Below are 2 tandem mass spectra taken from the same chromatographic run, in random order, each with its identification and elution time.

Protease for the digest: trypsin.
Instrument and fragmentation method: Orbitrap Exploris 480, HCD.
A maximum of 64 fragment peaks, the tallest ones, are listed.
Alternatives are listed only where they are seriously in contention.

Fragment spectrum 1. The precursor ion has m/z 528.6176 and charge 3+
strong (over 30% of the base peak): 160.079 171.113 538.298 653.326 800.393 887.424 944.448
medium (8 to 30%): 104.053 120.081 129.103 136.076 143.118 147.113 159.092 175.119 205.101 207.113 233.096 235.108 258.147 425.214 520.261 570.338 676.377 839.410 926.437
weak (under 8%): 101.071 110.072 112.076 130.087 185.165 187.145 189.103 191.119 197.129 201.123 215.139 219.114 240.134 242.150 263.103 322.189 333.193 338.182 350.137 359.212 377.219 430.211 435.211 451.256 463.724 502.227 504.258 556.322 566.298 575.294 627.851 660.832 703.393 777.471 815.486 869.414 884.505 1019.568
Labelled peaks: y1 +K 147.11, y2 +W 333.19, y4 +GN 504.26, y5 +A 575.29, y8 +PLV 884.51, y10++ +VR 570.34, y11++ +D 627.85, y12++ +P 676.38, y12+++ 451.26, b2 +MT 233.10, y1-H2O 129.10, y1-NH3 130.09, y3-NH3 430.21, a2 205.10, imm. M 104.05, imm. W 159.09
Interpretation: MTPDVRPLVAGNWK
Conf.: secure
Apparently also in the isolation window: LGSFDLSYR, charge 2, m/z 529.26; its peaks: b2 171.11, y1 175.12, b3 258.15, y2 338.18, y3 425.21, y4 538.30, y5 653.33, y6 800.39, y7 887.42, y8 944.45
RT (min): 81.4

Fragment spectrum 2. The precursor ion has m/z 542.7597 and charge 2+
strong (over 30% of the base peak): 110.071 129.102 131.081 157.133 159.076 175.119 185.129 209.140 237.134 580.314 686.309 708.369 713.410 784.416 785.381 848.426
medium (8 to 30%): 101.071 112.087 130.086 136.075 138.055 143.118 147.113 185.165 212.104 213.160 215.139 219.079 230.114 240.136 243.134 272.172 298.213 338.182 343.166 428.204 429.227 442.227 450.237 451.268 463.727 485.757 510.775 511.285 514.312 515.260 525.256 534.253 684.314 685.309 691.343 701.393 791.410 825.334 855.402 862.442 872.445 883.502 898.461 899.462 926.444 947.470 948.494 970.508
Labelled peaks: y1 +R 175.12, y2 +Y 338.18, y3 +I 451.27, y4 +E 580.31, y5 +Q 708.37, y6 +M[Oxidation] 855.40, y6++ 428.20, y7 +A 926.44, y7++ 463.73, b2 +SA 159.08, b3 +A 230.11, y5-NH3 691.34, y6-CH4SO 791.41, y7-CH4SO 862.44, b3-H2O 212.10, a2 131.08, prec-NH3++ 534.25, imm. Q 101.07, imm. R-NH3 112.09, imm. Y 136.08
Interpretation: SAAM[Oxidation]QEIYR
Conf.: secure
RT (min): 43.4